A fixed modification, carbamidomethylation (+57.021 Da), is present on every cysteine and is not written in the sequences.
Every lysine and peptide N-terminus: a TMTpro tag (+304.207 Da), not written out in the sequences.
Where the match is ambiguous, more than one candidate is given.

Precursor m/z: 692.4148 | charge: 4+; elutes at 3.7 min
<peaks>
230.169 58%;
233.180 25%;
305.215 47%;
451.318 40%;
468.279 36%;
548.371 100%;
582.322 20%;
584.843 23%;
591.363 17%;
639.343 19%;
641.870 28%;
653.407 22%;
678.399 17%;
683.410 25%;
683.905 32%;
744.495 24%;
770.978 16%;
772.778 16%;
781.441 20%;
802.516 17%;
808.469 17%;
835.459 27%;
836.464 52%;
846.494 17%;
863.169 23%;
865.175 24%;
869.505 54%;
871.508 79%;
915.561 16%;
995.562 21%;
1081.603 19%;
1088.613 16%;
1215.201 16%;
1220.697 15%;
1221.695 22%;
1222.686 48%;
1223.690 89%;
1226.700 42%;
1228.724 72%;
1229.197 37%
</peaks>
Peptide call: no peptide assigned

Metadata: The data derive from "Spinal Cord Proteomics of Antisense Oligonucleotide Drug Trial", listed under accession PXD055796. The sample was sourced from Homo sapiens. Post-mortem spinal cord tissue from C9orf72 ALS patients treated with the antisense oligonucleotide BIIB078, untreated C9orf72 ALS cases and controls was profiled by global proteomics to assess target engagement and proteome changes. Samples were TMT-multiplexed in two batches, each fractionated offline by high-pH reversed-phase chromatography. Urea lysis, LysC/trypsin digestion, HLB desalting, TMT labelling with a pooled internal standard per batch, high-pH reversed-phase offline fractionation, nano C18 180-min gradient, data-dependent HCD MS/MS on Orbitrap Astral. The sample: run type: fraction series; material: spinal cord tissue; extract: high-pH reversed-phase peptide fraction; fraction: 05. The enzyme used for digestion was trypsin. How were the spectra acquired? On Orbitrap Astral, using HCD.